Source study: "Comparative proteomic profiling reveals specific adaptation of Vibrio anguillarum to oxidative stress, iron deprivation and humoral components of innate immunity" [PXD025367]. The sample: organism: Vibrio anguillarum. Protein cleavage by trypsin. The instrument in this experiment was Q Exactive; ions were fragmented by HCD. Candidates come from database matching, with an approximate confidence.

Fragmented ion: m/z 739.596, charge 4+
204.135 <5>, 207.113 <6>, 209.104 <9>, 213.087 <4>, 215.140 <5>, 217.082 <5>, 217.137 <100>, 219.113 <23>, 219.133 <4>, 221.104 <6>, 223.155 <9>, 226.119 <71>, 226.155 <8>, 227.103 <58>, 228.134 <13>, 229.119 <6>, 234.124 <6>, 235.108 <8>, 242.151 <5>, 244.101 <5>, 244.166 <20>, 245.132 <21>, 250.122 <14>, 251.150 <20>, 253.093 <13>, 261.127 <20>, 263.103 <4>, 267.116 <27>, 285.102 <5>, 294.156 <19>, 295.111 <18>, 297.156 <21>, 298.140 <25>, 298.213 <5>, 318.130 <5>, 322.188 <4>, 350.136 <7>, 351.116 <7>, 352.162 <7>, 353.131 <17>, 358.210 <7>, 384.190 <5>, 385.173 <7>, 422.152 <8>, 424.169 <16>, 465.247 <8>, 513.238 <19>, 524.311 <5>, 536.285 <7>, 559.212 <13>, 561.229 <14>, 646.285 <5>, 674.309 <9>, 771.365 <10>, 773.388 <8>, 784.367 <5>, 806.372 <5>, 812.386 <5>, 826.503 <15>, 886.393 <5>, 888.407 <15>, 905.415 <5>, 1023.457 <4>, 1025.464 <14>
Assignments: 250.122 (y2), 353.131 (y3), 424.169 (y4), 561.229 (y5), 674.309 (y6), 773.388 (y7), 888.407 (y8), 1025.464 (y9), 513.238 (y9²⁺), 771.365 (y20³⁺), 261.127 (b2)
Sequences that fit:
- IM[+15.9949]PQASFDQLHMVSETVHDVLHACCK | 55%
- IMPQASFDQLHM[+15.9949]VSETVHDVLHACCK | 35%
Positional isomers that this scan does not fully resolve.